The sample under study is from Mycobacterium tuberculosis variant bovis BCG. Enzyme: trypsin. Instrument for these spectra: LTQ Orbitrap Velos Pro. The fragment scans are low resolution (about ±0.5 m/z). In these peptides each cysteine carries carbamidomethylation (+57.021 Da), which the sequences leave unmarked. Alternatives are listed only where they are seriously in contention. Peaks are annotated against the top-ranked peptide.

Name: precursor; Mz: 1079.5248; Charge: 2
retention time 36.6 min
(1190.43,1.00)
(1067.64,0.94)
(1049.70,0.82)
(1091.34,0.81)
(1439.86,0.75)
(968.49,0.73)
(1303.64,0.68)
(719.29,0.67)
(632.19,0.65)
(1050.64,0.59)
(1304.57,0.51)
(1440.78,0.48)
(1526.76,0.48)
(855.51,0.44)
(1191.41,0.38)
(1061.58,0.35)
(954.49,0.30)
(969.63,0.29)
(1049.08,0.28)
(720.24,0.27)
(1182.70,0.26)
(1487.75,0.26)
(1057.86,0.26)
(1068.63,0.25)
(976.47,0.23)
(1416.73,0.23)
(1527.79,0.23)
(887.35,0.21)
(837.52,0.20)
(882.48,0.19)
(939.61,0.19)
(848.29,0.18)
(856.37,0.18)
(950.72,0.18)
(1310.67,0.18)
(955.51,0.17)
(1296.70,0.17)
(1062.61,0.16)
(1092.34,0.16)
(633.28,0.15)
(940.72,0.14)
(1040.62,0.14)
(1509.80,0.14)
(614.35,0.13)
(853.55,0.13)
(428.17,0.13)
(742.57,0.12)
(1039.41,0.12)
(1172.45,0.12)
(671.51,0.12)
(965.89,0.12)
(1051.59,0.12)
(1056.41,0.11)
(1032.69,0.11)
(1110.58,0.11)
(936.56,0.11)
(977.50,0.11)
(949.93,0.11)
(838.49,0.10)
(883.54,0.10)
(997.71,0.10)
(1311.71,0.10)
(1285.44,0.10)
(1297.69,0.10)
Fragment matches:
  632.19 y6
  719.29 y7
  848.29 y8
  976.47 y9
  1091.34 y10
  1190.43 y11
  1303.64 y12
  1416.73 y13
  1487.75 y14
  671.51 b7
  742.57 b8
  855.51 b9
  968.49 b10
  1067.64 b11
  1182.70 b12
  1310.67 b13
  1439.86 b14
  1526.76 b15
  614.35 y6-H2O
  1172.45 y11-H2O
  837.52 b9-H2O
  950.72 b10-H2O
  1049.70 b11-H2O
  1509.80 b15-NH3
  633.28 y6 isotope
  720.24 y7 isotope
  856.37 b9 isotope
  969.63 b10 isotope
  977.50 y9 isotope
  1050.64 b11-H2O isotope
  1068.63 b11 isotope
  1092.34 y10 isotope
  1191.41 y11 isotope
  1304.57 y12 isotope
  1311.71 b13 isotope
  1440.78 b14 isotope
  1527.79 b15 isotope
Ranking:
* ITGSALQALLVDQESPQSDGE	probable, 90%
Modified residues: none
Theoretical neutral mass: 2157.0437 Da
Precursor error: -4.0 ppm
Share of listed intensity explained: 77%
Bond coverage: 9 of 20
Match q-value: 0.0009
Cleavage: one end was not made by the enzyme
Order taken from the database: I1-Q7, P16-E21